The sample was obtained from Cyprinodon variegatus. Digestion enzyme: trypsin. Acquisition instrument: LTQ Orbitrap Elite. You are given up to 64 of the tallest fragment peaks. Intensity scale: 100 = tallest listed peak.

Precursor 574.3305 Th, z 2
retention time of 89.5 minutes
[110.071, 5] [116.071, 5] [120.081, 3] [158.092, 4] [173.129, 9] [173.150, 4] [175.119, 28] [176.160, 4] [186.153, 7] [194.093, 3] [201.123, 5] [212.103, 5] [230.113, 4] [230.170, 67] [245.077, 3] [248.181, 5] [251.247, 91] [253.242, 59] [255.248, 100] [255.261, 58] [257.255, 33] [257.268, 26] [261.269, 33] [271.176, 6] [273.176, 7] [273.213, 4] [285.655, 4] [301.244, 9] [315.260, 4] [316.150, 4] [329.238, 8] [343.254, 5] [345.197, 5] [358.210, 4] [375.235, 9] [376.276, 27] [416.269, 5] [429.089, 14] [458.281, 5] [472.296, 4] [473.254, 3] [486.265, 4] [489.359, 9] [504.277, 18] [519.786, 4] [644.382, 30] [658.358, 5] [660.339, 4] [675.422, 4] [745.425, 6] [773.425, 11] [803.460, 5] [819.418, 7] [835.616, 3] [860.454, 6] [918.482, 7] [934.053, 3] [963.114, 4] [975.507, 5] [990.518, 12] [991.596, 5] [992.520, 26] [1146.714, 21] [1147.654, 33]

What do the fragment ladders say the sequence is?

The precursor, m/z 574.3305 with charge state 2+, has neutral mass 1146.646 Da.

y series, C-terminal residue first, counted from water plus a proton (19.018):
y1 175.119: +156.101 = R
y3 375.235: +200.116 = a gap consistent with L/I + S, or T + V
y4 504.277: +129.042 = E
y 819.418: +315.141 = a gap consistent with E + W
Beyond the last y ion, up to the whole peptide (MH+): 328.24 = V with the terminal +229.16

Here is the b series, read from the N-terminus and starting from a proton (1.007):
b1 329.238: +328.231 = V with the terminal +229.16
b2 416.269: +87.031 = S
b4 644.382: +228.113 = a gap consistent with D + L/I, or E + V, or M + P
b5 773.425: +129.043 = E
b6 860.454: +87.029 = S
Last b ion to MH+ minus water: 269.19 = a gap consistent with L/I + R

Given the precursor mass, the b ion at 860.454 and the y ion at 175.119 break bonds that are 113.09 apart: L/I

Result: (tmt)-VS<gap 228.113>ESLR, incomplete where a mass is shown. Read L as L or I.

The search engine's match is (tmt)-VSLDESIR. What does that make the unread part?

Gap 228.113 -> LD (228.111)
Its calculated mass is 1146.645 Da, and the precursor gives 1146.646.

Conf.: 98%
Ions assigned: 175.119 [y1], 375.235 [y3], 504.277 [y4], 819.418 [y7], 329.238 [b1], 416.269 [b2], 644.382 [b4], 773.425 [b5], 860.454 [b6], 158.092 [y1-NH3], 271.176 [y2-NH3], 358.210 [y3-NH3], 486.265 [y4-H2O], 301.244 [a1], 745.425 [a5], 1147.654 [precursor], 230.170 [intact tag]